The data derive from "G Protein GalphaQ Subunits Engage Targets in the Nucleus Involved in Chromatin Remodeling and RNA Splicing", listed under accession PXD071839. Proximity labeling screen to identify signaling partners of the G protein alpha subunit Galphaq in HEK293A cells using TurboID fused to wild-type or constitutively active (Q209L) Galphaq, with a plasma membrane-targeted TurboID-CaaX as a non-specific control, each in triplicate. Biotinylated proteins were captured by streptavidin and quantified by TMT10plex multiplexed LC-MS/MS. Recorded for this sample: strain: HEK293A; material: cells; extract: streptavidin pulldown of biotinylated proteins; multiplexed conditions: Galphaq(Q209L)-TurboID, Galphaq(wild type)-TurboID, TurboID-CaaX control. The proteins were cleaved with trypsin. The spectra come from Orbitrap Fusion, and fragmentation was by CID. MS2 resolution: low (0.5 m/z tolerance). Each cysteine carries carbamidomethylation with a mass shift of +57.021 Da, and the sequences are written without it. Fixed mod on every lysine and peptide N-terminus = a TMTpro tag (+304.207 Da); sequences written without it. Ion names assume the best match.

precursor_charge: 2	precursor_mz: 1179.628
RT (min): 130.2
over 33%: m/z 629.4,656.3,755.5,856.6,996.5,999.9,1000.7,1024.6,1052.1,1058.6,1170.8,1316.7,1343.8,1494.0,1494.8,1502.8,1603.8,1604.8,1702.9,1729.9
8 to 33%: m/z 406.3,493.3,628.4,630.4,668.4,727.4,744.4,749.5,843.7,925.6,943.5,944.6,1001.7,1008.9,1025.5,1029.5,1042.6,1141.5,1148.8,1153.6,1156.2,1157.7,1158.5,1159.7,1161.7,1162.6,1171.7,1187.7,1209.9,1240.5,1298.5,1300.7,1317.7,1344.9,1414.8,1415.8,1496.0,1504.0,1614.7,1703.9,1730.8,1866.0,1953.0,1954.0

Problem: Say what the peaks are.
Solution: y5 = 629.4 | y6 = 744.4 | y7 = 843.7 | y8 = 944.6 | y9 = 1058.6 | y10 = 1187.7 | y11 = 1316.7 | y12 = 1415.8 | y13 = 1502.8 | y14 = 1603.8 | y15 = 1702.9 | y16 = 1866.0 | y17 = 1953.0 | b1 = 406.3 | b2 = 493.3 | b3 = 656.3 | b4 = 755.5 | b5 = 856.6 | b6 = 943.5 | b7 = 1042.6 | b9 = 1300.7 | b10 = 1414.8 | b12 = 1614.7 | b13 = 1729.9 | b6-H2O = 925.6 | b7-H2O = 1024.6 | b8-H2O = 1153.6 | a3 = 628.4 | a4 or y6-NH3 = 727.4 | p-H2O^2 = 1170.8 | y5+i = 630.4 | b7-H2O+i = 1025.5 | y11+i = 1317.7 | y13+i = 1504.0 | y14+i = 1604.8 | y15+i = 1703.9 | b13+i = 1730.8 | y17+i = 1954.0

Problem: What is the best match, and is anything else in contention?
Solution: TSYVTSVEENTVDVEILR (very strong, 99%)

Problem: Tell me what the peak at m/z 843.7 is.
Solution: It is y7 at m/z 843.7: the last 7 residues (VDVEILR), charge 1+.

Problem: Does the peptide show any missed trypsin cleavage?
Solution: There are none.